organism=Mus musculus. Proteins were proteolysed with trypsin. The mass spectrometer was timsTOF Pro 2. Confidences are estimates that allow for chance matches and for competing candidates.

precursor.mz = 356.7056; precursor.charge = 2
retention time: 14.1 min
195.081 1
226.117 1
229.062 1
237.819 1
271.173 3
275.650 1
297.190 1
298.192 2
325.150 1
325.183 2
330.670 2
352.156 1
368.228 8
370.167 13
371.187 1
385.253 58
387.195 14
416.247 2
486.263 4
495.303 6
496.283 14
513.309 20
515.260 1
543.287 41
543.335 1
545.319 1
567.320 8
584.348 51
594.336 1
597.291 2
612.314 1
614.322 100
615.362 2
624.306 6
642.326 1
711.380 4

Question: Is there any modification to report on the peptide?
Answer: No modifications to list.

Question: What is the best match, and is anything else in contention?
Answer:
- GAAQPLR: secure

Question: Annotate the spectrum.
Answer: 385.253 y3 | 513.309 y4 | 584.348 y5 | 271.173 y2-NH3 | 368.228 y3-NH3 | 495.303 y4-H2O | 496.283 y4-NH3 | 567.320 y5-NH3 | 226.117 QP internal

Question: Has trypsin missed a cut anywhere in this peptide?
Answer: Zero missed sites.